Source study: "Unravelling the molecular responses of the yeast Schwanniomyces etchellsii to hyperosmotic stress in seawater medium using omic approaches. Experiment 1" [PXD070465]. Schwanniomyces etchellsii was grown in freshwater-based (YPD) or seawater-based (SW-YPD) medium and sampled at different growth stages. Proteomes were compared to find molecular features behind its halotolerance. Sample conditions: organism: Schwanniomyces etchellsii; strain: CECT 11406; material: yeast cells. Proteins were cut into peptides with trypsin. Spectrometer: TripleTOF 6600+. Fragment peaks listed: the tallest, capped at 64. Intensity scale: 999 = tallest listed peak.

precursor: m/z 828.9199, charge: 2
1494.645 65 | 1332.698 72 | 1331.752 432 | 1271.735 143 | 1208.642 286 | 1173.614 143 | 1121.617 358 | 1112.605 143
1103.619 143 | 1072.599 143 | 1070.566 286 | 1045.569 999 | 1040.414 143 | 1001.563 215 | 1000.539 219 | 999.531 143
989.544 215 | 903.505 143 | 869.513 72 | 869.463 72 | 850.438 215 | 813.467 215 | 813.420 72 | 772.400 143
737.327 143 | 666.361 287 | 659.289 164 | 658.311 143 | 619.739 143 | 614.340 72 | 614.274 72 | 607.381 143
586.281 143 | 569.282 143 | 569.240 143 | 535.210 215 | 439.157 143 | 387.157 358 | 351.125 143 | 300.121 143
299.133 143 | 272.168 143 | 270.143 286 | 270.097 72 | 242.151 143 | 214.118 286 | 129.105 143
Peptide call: [Gln->pyro-Glu]-QSTSSLADAPVEELVK (confidence 90%)
Mods: cyclisation to pyroglutamate on the N-terminus; Formula: C71H117N17O28; Calculated monoisotopic mass: 1655.8254 Da; Error: -0.1 ppm; Intensity explained: 14%; Backbone bonds with an ion: 5 of 15; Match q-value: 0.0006; Measured neutral mass: 1655.825 Da; Order not fixed by the main ion series: Q1-T3, S5-L6, D8-A9, P10-K16
Fragment annotation: 813.467 (y7), 999.531 (y9), 1070.566 (y10), 300.121 (b3), 387.157 (b4), 658.311 (b7)